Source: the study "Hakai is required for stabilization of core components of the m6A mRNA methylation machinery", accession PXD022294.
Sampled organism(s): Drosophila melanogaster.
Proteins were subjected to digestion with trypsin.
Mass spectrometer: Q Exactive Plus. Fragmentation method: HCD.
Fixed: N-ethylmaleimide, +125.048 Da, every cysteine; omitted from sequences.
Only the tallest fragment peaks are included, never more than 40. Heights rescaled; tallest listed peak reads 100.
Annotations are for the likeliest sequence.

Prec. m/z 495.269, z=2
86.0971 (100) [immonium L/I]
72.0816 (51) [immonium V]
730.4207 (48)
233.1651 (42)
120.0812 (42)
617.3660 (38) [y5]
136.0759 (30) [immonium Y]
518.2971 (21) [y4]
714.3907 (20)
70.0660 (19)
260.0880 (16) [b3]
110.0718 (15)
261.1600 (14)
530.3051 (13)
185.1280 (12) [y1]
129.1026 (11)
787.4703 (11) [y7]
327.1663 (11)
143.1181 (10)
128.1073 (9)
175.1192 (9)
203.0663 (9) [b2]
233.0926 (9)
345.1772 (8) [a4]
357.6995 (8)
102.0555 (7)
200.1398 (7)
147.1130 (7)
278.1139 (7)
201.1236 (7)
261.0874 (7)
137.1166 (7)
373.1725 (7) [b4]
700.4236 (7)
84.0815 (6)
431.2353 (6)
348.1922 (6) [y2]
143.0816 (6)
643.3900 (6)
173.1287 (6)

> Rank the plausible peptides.
SDGIVGLYR[Label:13C(6)15N(4)]
Confidence: 0.99

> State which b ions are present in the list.
b2, b3 and b4.

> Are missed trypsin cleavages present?
It has none.

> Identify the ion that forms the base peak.
The signal at m/z 86.0971 corresponds to immonium L/I, namely the immonium ion of leucine or isoleucine.

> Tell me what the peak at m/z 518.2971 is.
The identity of the m/z 518.2971 peak is y4: the last 4 residues (GLYR), charge 1+.